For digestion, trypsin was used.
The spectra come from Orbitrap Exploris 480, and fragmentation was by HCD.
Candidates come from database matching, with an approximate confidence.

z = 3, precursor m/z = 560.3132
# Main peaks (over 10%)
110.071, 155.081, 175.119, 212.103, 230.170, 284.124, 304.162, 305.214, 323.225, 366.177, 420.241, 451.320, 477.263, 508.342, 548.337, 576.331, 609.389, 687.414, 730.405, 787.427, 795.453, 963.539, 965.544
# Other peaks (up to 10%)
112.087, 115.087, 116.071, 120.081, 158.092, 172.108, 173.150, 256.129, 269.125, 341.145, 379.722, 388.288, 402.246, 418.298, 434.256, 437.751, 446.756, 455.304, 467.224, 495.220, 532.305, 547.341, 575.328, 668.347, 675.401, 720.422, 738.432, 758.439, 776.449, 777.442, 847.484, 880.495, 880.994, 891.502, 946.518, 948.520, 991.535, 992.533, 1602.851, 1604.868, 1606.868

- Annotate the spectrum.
  155.081 = internal-PG, 212.103 = internal-PGG, 269.125 = internal-GGPG, 284.124 = internal-PGE, 305.214 = cleaved tag, 341.145 = internal-GPGE, 366.177 = internal-PGGPG, 420.241 = b1+, 437.751 = y6-H2O++, 446.756 = y6++, 451.320 = y1+, 477.263 = b2+, 495.220 = internal-PGGPGE, 508.342 = y2+, 548.337 = a3+, 576.331 = b3+, 609.389 = y3+, 720.422 = y4-H2O+, 730.405 = b5+, 738.432 = y4+, 777.442 = y5-H2O+, 787.427 = b6+, 795.453 = y5+

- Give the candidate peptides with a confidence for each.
  (tmtpro)-DGVPGGPGETGK(tmtpro) (0.99)

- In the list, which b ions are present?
  b1, b2, b3, b5 and b6.

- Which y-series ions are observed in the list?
  y1, y2, y3, y4, y5 and y6.

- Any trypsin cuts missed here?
  No, none.

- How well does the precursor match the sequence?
  The error is -0.3 ppm, given a calculated m/z of 560.3134.